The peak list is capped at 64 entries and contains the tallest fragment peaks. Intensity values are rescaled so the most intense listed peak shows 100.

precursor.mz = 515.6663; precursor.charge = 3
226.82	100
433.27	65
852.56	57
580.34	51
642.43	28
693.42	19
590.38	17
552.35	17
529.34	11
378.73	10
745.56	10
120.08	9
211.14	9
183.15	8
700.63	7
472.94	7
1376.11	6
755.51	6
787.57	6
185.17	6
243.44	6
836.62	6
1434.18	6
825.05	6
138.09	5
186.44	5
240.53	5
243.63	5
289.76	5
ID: (tmtpro)-QFLPLIQLLR
Certainty: very strong, 99%
Modifications: a TMTpro tag on the N-terminus; Precursor error: -0.3 ppm; Matched intensity: 56%; Backbone bonds with an ion: 6 of 9; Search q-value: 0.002; Residues the ladder does not order: Q7-R10
Marked peaks:
120.08	imm(F)
183.15	int(LP-28)
211.14	int(LP)
433.27	b_1
529.34	y_4
552.35	a_2
580.34	b_2
642.43	y_5
693.42	b_3
755.51	y_6
852.56	y_7

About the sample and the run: Proteolysis was carried out with trypsin. The mass spectrometer used for acquisition was Orbitrap Fusion Lumos.